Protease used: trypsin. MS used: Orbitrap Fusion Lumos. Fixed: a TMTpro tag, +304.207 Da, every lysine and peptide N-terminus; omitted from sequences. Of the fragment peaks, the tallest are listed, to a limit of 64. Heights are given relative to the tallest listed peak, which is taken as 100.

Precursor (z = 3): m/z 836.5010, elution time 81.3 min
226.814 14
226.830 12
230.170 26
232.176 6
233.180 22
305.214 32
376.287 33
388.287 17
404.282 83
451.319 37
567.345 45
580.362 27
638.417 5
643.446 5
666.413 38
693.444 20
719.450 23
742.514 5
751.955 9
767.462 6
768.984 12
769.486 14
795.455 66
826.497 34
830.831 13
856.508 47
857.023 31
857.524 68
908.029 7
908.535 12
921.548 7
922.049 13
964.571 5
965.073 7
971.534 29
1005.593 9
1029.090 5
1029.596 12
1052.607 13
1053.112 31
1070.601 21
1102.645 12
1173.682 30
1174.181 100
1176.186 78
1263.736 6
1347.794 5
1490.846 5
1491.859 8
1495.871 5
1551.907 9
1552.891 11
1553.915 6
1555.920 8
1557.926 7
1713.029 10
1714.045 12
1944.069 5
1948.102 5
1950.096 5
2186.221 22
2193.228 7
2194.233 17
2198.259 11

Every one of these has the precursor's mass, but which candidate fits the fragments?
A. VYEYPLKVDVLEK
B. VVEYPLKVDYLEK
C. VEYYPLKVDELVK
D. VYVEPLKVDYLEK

Select D (VYVEPLKVDYLEK).

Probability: 0.99
Fragment matches: 305.214 [cleaved tag], 376.287 [a1], 404.282 [b1], 451.319 [y1], 567.345 [b2], 580.362 [y2], 638.417 [a3], 643.446 [internal PLK], 666.413 [b3], 693.444 [y3], 719.450 [b7^2], 742.514 [internal PLKV], 751.955 [y7^2], 767.462 [a4], 768.984 [b8^2], 769.486 [b8^2 13C], 795.455 [b4], 826.497 [b9^2], 830.831 [prec-17^3], 856.508 [y4], 857.023 [y9^2], 908.029 [b10^2], 908.535 [b10^2 13C], 921.548 [y10^2], 922.049 [y10^2 13C], 964.571 [b11^2], 965.073 [b11^2 13C], 971.534 [y5], 1005.593 [b6], 1029.090 [b12^2], 1052.607 [y12^2], 1053.112 [y12^2 13C], 1070.601 [y6], 1713.029 [y9], 1714.045 [y9 13C]